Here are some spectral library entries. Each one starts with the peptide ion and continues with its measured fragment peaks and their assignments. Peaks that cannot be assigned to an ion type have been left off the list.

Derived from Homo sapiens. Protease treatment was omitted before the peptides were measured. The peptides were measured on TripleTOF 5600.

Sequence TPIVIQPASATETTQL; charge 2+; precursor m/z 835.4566
199.105 364 b2
312.189 999 b3
411.259 885 b4
524.342 621 b5
634.403 434 b6-H2O
652.397 984 b6
749.448 321 b7
820.492 468 b8
889.529 360 b9-H2O
978.580 621 b10
1018.508 630 y10
1392.741 429 b14-H2O
Posterior probability: 99%

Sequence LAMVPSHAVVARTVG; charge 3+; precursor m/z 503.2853
110.069 362 immonium H
185.131 296 b2
602.362 554 y6
689.372 406 y14-NH3 2+
701.426 796 y7
772.464 650 y8
996.565 226 y10
1093.615 999 y11
1306.688 520 y13-NH3
1394.748 478 y14
1395.751 673 y14 13C
Posterior probability: 99%

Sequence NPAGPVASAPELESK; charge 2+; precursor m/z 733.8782
195.079 414 b2-NH3
212.101 813 b2
266.113 200 b3-NH3
283.142 491 b3
323.130 314 b4-NH3
340.188 217 int. PEL
590.294 213 b7-NH3
676.849 323 y14 2+
702.369 926 y6
860.426 229 y8
931.478 361 y9
1127.597 454 y11
1166.604 266 y12-H2O
1184.618 999 y12
1255.656 268 y13
Posterior probability: 99%